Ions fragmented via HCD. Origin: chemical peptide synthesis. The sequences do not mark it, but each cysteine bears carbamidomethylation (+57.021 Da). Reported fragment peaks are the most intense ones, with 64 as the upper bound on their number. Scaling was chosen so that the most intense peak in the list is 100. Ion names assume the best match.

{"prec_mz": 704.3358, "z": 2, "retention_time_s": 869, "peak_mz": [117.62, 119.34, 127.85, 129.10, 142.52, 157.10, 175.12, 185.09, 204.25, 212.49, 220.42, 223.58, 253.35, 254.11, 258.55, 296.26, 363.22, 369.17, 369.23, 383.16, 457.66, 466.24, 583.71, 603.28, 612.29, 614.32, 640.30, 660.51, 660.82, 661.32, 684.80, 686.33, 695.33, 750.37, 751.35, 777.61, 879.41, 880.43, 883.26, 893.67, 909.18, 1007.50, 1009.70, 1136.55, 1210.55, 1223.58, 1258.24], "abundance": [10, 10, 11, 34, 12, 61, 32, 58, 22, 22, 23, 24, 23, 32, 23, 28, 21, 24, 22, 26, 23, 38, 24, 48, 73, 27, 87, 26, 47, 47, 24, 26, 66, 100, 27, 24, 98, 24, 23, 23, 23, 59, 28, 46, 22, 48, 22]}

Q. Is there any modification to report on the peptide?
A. No reportable modification.

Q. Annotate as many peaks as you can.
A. y1 at 175.12, y3 at 466.24, y5 at 750.37, y6 at 879.41, y7 at 1007.50, y8 at 1136.55, y9 at 1223.58, y9(2+) at 612.29, y10(2+) at 660.82, b2 at 185.09, y9-H2O(2+) at 603.28, b3-H2O at 254.11, b4-H2O at 383.16, a2 at 157.10, parent-H2O(2+) at 695.33, y10(2+) M+1 at 661.32

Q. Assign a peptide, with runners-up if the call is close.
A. SPSEKEHFYQR, confident, 99%